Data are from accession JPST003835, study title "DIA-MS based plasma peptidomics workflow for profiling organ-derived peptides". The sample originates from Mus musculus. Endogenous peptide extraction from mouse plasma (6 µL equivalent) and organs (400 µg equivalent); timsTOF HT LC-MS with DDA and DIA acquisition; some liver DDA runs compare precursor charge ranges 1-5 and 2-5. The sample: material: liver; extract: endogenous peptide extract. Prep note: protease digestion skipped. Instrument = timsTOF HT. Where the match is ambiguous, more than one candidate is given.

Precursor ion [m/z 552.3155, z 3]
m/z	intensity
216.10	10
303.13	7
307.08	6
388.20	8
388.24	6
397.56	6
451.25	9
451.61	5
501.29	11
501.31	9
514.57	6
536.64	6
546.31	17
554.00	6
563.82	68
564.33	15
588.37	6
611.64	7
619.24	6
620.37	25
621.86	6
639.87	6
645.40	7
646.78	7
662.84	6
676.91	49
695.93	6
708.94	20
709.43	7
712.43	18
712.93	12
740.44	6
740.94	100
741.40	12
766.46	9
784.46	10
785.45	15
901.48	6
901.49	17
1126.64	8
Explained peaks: {"y8": 901.49, "y8^2+": 451.25, "y10 +PK": 1126.64, "y10^2+": 563.82, "y11^2+ +L": 620.37, "y12^2+ +L": 676.91, "y13^2+ +A": 712.43, "y14^2+ +G": 740.94, "y15^2+ +S": 784.46, "b4": 303.13, "y11-64^2+": 588.37, "y14-64^2+": 708.94, "parent-18^3+": 546.31}
Peptide call: SSGALLPKPQM(+15.99)RGLLA
ID confidence: 90%
Next best: -
Molecular formula: C72H127N21O21S
Theoretical neutral mass: 1653.9236 Da
Bonds covered: 7 of 15
From protein: Cytochrome c oxidase subunit 6C (Cox6c, Q9CPQ1)
Organism: Mus musculus
Measured neutral mass: 1653.925 Da